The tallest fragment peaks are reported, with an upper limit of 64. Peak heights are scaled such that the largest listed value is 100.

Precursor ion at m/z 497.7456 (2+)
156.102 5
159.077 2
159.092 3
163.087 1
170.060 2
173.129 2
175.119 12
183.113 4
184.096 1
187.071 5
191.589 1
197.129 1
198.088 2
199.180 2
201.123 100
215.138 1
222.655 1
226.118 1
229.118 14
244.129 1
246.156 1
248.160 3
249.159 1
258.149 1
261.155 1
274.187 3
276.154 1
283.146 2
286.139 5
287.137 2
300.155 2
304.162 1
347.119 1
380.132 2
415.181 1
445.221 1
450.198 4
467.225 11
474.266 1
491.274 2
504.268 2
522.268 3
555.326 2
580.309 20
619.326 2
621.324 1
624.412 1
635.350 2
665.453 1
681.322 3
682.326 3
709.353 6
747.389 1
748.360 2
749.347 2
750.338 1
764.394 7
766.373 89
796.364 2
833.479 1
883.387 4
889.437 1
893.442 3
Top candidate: DIGEIYER
Conf.: 99%
Molecular formula: C43H67N11O16 | Precursor mass error: -0.1 ppm | Intensity explained: 75% | Cleavages seen: 6 of 7
Assigned peaks:
201.12	a2
766.37	y6
580.31	y4
229.12	b2
175.12	y1
467.23	y3
709.35	y5
286.14	b3
187.07	int(GE)
450.20	y3-NH3
748.36	y6-H2O
300.16	int(IGE)
159.08	int(GE-CO)
287.14	y2-NH3
749.35	y6-NH3
304.16	y2
415.18	b4

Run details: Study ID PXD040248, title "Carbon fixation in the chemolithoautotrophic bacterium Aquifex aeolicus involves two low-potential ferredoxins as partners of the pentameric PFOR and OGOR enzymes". organism=Aquifex aeolicus. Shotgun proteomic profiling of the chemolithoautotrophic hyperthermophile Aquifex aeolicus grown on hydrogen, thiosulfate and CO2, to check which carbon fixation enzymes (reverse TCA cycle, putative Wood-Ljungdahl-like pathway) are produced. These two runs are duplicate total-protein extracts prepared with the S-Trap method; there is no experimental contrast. The sample: strain: VF5; material: cells; medium: SME mineral medium with H2/CO2 and thiosulfate; time: late exponential phase; extract: soluble fraction. The peptides result from digestion with trypsin. The instrument in this experiment was Q Exactive; ions were fragmented by HCD.